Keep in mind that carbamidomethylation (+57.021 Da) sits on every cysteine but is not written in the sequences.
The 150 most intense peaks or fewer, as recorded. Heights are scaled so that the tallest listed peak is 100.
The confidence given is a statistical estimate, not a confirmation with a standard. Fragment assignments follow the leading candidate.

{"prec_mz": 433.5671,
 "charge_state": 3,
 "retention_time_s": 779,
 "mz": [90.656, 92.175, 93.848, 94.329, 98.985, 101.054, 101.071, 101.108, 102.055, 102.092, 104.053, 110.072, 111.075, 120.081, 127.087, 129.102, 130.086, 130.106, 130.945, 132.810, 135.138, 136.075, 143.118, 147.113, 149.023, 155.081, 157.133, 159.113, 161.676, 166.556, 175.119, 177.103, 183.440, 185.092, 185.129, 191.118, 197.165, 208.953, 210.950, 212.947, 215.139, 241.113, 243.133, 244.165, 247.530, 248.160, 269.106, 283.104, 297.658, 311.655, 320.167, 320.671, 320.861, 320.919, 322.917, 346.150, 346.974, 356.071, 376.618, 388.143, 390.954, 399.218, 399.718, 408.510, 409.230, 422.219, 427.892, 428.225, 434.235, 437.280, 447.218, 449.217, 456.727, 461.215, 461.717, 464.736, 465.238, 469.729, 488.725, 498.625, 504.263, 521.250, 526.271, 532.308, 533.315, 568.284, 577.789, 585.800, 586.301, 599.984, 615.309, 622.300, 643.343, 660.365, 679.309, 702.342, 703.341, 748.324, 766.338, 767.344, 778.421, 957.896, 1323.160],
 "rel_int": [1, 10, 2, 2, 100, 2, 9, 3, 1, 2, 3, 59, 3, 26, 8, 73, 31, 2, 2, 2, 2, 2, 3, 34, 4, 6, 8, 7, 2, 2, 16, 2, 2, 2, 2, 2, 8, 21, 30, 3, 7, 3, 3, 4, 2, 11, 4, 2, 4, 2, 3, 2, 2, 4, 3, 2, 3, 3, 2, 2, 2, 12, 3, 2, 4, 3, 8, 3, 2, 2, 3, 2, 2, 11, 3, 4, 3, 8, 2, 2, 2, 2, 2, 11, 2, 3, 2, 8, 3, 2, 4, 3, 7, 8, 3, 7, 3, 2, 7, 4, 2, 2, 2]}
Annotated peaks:
  147.11 y1
  248.16 y2
  532.31 y5
  660.37 y6
  399.22 y7 2+
  464.74 y8 2+
  585.80 y10 2+
  320.17 b5 2+
  469.73 b8 2+
  526.27 b9 2+
  129.10 y1-H2O
  130.09 y1-NH3
  643.34 y6-NH3
  622.30 b5-NH3
  311.66 b5-NH3 2+
  461.22 b8-NH3 2+
  568.28 b10-NH3 2+
  101.11 a1
  427.89 precursor-NH3 3+
  101.07 Q immonium
  102.06 E immonium
  104.05 M immonium
  110.07 H immonium
  111.08 H immonium isotope
  130.11 y1-H2O isotope
  320.67 b5 2+ isotope
  399.72 y7 2+ isotope
  428.23 precursor-NH3 3+ isotope
  461.72 b8-NH3 2+ isotope
  465.24 y8 2+ isotope
  533.32 y5 isotope
  586.30 y10 2+ isotope
Proposed sequence: KLEMHQGNLTK (0.99)
Elemental formula: C55H95N17O17S | Bonds covered: 8 of 10 | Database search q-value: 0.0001 | Protein: ATP-dependent protease subunit HslV (hslV, B6EMM0) | Residues: 64-74 | Neutral mass: 1297.679 Da

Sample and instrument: Sample: Aliivibrio salmonicida LFI1238. Sample conditions: strain: LFI1238; medium: minimal medium with 1% beta-chitin as sole carbon source; time: mid-exponential phase. Proteolytic enzyme: trypsin. Acquisition: HCD on Q Exactive.